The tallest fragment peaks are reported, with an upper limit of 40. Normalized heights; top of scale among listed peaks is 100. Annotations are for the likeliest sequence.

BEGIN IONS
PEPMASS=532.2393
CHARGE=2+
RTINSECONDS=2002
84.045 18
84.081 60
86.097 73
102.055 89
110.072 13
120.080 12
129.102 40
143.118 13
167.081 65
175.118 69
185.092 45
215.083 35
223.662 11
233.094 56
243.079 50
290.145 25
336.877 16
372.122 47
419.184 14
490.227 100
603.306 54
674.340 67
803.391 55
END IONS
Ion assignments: 175.118 is y1 +R; 290.145 is y2 +D; 419.184 is y3 +E; 490.227 is y4 +A; 603.306 is y5 +L; 674.340 is y6 +A; 803.391 is y7 +E; 243.079 is b2-H2O; 372.122 is b3-H2O; 102.055 is a1; 233.094 is a2; 84.045 is immonium E-H2O; 86.097 is immonium L/I
Suggested sequence: EMEALAEDR
Est. probability: 99%
Formula: C42H70N12O18S
Calculated mass: 1062.4652 Da
Precursor error: -1.1 ppm
Explained intensity: 70%
Cleavages seen: 7 of 8
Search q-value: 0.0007
Neutral mass: 1062.464 Da
Residues the ladder does not order: E1-M2

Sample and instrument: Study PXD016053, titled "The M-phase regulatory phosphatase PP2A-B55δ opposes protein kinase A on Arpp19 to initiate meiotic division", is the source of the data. Source species: Xenopus laevis. The sample was digested using trypsin. The peptides were measured on Q Exactive Plus.